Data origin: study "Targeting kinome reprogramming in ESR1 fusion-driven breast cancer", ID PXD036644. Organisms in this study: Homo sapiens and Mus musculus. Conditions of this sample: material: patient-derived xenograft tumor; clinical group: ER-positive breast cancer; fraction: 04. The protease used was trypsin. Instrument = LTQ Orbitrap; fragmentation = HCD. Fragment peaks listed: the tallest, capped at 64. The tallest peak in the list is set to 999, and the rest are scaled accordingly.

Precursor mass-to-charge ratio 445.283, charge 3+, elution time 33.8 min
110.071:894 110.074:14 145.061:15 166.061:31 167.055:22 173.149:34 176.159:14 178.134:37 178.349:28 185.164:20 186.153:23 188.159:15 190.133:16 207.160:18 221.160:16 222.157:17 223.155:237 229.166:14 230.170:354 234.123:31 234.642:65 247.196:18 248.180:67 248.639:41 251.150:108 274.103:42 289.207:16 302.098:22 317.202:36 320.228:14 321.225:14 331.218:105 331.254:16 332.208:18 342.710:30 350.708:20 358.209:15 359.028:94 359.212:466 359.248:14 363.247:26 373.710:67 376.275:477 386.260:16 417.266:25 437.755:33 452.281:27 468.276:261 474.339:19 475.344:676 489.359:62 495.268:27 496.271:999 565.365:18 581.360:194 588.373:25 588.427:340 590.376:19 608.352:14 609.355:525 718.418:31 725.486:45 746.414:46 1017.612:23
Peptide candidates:
1) (tmt)-EHLHIVK(tmt) (secure, 99%)
Modifications: a TMT 6/10/11-plex tag on the N-terminus and a TMT 6/10/11-plex tag on K7
Theoretical neutral mass: 1332.8284 Da
Intensity explained: 84%
Backbone bonds with an ion: 6 of 6
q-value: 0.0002
Source protein: Protein ERGIC-53 (LMAN1, P49257)
Measured neutral mass: 1332.827 Da
Residues whose order the peaks leave open: none
Matched peaks: {"110.071": "imm H", "223.155": "int HL-CO", "230.170": "intact tag", "248.639": "b2++", "251.150": "int HL", "331.218": "a1", "359.212": "b1", "359.248": "y1-NH3", "363.247": "y4++", "373.710": "b4++", "376.275": "y1", "468.276": "a2", "475.344": "y2", "496.271": "b2", "581.360": "a3", "588.427": "y3", "609.355": "b3", "718.418": "a4", "725.486": "y4", "746.414": "b4"}